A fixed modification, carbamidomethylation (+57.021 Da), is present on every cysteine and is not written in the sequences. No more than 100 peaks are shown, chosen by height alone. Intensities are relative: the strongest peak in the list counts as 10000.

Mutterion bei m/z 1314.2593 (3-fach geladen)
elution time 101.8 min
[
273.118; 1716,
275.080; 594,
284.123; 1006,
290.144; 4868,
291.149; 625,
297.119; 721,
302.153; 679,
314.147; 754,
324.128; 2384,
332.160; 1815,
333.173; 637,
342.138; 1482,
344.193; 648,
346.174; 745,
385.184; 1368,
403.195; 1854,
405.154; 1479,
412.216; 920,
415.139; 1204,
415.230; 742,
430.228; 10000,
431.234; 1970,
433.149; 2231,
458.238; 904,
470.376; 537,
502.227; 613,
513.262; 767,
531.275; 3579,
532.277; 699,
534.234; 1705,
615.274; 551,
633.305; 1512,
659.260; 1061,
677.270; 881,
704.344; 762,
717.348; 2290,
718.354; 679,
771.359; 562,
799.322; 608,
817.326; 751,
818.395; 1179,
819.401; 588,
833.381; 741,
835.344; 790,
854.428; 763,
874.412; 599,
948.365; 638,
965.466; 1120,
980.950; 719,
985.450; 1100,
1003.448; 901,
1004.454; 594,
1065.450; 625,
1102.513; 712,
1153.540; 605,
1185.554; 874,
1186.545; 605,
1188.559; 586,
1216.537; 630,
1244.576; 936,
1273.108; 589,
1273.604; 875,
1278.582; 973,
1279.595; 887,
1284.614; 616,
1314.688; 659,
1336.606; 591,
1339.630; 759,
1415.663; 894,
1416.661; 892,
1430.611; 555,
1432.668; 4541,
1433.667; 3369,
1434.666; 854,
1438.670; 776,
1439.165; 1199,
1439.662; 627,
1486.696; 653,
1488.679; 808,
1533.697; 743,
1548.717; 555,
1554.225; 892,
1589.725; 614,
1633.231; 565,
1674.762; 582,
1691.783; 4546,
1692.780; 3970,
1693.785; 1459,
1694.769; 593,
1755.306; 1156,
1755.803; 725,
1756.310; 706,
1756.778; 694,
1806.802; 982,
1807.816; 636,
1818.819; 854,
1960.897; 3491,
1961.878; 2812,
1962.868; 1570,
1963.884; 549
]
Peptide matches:
1. TGGGCPFSAMVAEMGLATGGKPGN[+0.9840]GTTPGPSEFTWTPDAK (prob. 0.85)
Modified residues: deamidation on N24
Theoretical neutral mass: 3939.7754 Da
Bond coverage: 19 of 39
Residues the ladder does not order: T1-G4, P6-F7, S8-A9, M10-V11, A12-M14, L16-K21, P22-G23, G25-T26, P28-G29, P30-E32, D38-K40
Annotated peaks: 430.228 is y4, 1691.783 is y16, 1432.668 is y13, 1692.780 is y16 isotope, 531.275 is y5, 1960.897 is y19, 1433.667 is y13 isotope, 717.348 is y6, 433.149 is b5, 431.234 is y4 isotope, 403.195 is int(PFSA), 332.160 is int(PFS), 273.118 is b4, 534.234 is int(PFSAM), 633.305 is int(PFSAMV), 405.154 is a5, 1693.785 is y16 2nd isotope, 385.184 is int(WTP), 415.139 is b5-H2O, 1439.165 is y29++ isotope, 818.395 is y7, 965.466 is y8, 659.260 is b7-H2O, 284.123 is int(PDA), 1806.802 is y17, 1278.582 is y11, 1244.576 is y25++, 412.216 is y4-H2O, 1415.663 is y13-NH3, 1416.661 is y13-NH3 isotope, 1279.595 is y11 isotope, 677.270 is b7, 1273.604 is y26++ isotope, 1434.666 is y13 2nd isotope, 1488.679 is b32++, 835.344 is b9, 1438.670 is y29++, 513.262 is y5-H2O, 314.147 is int(PFS-H2O), 817.326 is b9-H2O, 1533.697 is y14, 980.950 is y19++, 532.277 is y5 isotope, 302.153 is int(AMV), 718.354 is y6 isotope, 344.193 is int(TGGK), 948.365 is b10-H2O, 333.173 is y3, 1807.816 is y17 isotope, 1439.662 is y29++ 2nd isotope, 1065.450 is b11, 275.080 is int(GGC), 1273.108 is y26++, 819.401 is y7 isotope, 1674.762 is y16-NH3, 615.274 is int(PGPSEF)

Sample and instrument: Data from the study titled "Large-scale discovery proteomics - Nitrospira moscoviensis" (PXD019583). The sample analysed here came from Nitrospira moscoviensis. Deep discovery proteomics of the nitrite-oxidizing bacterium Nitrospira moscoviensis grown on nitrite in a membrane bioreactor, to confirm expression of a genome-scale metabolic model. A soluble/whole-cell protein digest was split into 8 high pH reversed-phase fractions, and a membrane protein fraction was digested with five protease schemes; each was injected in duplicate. Experimental condition: run type: fraction series; strain: M-1; genome: NZ_CP011801.1; material: cells; medium: NOB mineral salts medium with nitrite; setting: membrane bioreactor, steady state; extract: soluble protein fraction, high pH reversed-phase fractionated; fraction: high pH fraction 6. Digestion was done with trypsin. The mass spectrometer used for acquisition was Q Exactive.